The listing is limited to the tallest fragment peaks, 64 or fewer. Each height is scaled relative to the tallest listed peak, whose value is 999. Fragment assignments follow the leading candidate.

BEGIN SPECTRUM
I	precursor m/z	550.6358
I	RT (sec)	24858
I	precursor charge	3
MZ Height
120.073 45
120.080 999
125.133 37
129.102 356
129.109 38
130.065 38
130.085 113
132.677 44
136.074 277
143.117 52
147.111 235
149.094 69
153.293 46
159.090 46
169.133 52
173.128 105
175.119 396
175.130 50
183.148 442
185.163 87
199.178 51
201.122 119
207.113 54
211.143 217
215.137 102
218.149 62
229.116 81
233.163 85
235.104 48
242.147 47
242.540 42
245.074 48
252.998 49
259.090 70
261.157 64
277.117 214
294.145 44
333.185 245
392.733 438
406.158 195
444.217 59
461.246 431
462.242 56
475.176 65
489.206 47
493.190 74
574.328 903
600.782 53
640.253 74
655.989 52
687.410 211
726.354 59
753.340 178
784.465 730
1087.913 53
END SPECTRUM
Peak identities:
y1 +R 175.119
y3 +AS 333.185
y4 +Q 461.246
y5 +L 574.328
y6 +I 687.410
y7 +P 784.465
y7^2 392.733
b2 +IS 201.122
b6 753.340
y4-17 444.217
a2 173.128
int LP-28 183.148
int LP 211.143
int FL-28 233.163
int LQ 242.147
int EE 259.090
int FL 261.157
int FE 277.117
int FEE 406.158
int SFEE 493.190
immonium F 120.080
Best candidate: ISFEEFLPILQASR
Reliability: confident, 99%
Modifications: none
Calculated mass: 1648.8825 Da
Share of listed intensity explained: 70%
Backbone bonds with an ion: 8 of 13
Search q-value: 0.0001

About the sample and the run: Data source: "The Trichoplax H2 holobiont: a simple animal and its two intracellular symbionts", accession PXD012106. The sample analysed here came from Trichoplax sp. H2. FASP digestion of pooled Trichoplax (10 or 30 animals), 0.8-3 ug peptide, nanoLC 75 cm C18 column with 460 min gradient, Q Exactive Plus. Cleavage enzyme: trypsin. Peptides were fragmented with HCD.